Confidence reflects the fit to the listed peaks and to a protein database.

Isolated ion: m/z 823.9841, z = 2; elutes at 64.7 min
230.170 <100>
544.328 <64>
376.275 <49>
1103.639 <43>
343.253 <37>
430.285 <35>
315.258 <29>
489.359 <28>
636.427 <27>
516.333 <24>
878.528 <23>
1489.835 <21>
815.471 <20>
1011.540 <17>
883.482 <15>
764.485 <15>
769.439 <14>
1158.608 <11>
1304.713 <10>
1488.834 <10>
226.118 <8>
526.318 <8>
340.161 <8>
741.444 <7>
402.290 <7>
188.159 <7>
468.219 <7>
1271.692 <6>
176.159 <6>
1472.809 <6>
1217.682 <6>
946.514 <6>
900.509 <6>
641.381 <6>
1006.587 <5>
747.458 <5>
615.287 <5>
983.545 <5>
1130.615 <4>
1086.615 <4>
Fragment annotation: 226.12: int PQ | 230.17: tag ion | 315.26: a1 | 340.16: int NPQ | 343.25: b1 | 376.28: y1 | 402.29: a2 | 430.29: b2 | 468.22: int PQNQ | 489.36: y2 | 516.33: a3 | 526.32: b3-H2O | 544.33: b3 | 615.29: int PQNQF | 636.43: y3 | 641.38: b4 | 741.44: a5 | 747.46: y4-NH3 | 764.49: y4 | 769.44: b5 | 815.47: precursor-NH3++ | 878.53: y5 | 883.48: b6 | 983.55: a7 | 1006.59: y6 | 1011.54: b7 | 1086.62: y7-NH3 | 1103.64: y7 | 1130.62: a8 | 1158.61: b8 | 1217.68: y8 | 1271.69: b9 | 1304.71: y9
Sequences that fit:
1. (+229.16)-LSNPQNQFLK(+229.16) - confident, 99%
PTMs: a TMT 6/10/11-plex tag on the N-terminus and a TMT 6/10/11-plex tag on K10
Elemental formula: C69[13C]8H125N17[15N]2O20
Calculated mass: 1645.9557 Da
Precursor error: -1.3 ppm
From protein: Chitinase-like protein Idgf2 (Idgf2, Q9V3D4)

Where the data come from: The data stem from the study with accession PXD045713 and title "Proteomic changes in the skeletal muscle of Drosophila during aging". Organism of origin: Drosophila melanogaster. Conditions of this sample: run type: fraction series; strain: w1118; material: thorax (skeletal muscle), male; mixed conditions: age 1 week and 8 weeks; fraction: 4. Proteolysis was carried out with trypsin. Instrument: Orbitrap Fusion (fragmentation by HCD).